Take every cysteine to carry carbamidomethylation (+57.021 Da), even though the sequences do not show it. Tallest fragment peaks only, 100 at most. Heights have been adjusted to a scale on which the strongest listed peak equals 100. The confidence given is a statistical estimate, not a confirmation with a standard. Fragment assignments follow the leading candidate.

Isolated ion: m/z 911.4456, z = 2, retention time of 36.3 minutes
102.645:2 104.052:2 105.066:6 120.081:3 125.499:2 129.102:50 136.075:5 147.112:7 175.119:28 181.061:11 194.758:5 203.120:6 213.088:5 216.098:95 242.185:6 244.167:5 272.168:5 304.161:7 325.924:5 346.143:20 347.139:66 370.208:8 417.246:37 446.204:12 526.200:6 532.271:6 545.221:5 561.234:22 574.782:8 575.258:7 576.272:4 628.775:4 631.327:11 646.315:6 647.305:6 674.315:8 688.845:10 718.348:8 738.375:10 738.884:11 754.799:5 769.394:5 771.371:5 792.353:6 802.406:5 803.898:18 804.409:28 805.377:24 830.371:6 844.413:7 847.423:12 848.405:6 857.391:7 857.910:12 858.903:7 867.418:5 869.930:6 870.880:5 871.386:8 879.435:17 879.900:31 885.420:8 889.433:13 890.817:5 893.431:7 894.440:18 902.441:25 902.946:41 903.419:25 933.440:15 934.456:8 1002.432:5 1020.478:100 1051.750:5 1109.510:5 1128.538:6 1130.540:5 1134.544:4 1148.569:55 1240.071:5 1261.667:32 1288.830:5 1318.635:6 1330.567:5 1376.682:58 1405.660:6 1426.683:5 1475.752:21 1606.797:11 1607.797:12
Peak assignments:
175.119  y1 +R
304.161  y2 +E
417.246  y3 +L
532.271  y4 +D
718.348  y5 +W
805.377  y6 +S
933.440  y7 +Q
1020.478  y8 +S
1148.569  y9 +K
574.782  y9++
1261.667  y10 +L
631.327  y10++
1376.682  y11 +D
688.845  y11++
1475.752  y12 +V
738.375  y12++
1606.797  y13 +M
803.898  y13++
216.098  b2 +SQ
347.139  b3 +M
446.204  b4 +V
561.234  b5 +D
674.315  b6 +L
802.406  b7 +K
889.433  b8 +S
1405.660  b12
1130.540  y9-H2O
902.441  parent-H2O++
902.946  parent-NH3++
242.185  LK internal
346.143  MVD internal
104.052  immonium M
1607.797  y13 iso1
Candidate: SQMVDLKSQSWDLER (confident, 99%)
Modifications: none
Formula: C77H124N22O27S
Calculated monoisotopic mass: 1820.8727 Da
Mass error: +2.2 ppm
Intensity explained: 63%
Measured neutral mass: 1820.877 Da
Order not fixed by the main ion series: S1-Q2

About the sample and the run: Recorded for this sample: run type: standard. The method of fragmentation was HCD. The sample consists of synthetic peptides.